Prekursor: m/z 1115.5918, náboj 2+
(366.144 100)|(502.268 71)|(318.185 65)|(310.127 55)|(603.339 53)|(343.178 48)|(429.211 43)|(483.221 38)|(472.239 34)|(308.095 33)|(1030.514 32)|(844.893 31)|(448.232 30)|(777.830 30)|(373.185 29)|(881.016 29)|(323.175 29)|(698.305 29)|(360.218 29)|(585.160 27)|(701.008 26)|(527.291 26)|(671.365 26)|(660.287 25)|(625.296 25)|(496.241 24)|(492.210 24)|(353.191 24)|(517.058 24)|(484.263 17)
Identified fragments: y(3) +IDL 360.218, y(6) +SGV 603.339, b(3) +FVA 318.185, b(5) +PS 502.268, b(11) 1030.514, y(14)-NH3 2+ 671.365, b(5)-H2O 484.263
First choice: FVAPSPATTASPAKVDSSGVIDL
Estimated probability: 60%
Runners-up: something unlisted, 40%
Neutral mass: 2229.169 Da

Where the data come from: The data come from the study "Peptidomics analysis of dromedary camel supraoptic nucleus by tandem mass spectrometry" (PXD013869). Species of origin: Camelus dromedarius. Supraoptic nucleus extracted in aqueous 2,5-dihydroxybenzoic acid; extracts pooled by season, fractionated on C18 HPLC (HFBA) every 2 min; selected fractions analysed by nano-LC (PepMap C18, formic acid/acetonitrile) MS/MS on Bruker Impact HD with CaptiveSpray. The sample: run type: fraction series; material: supraoptic nucleus; setting: winter; extract: aqueous 2,5-dihydroxybenzoic acid extract, C18 HPLC fraction. The peptides were measured without protease digestion. The spectra were recorded on impact HD.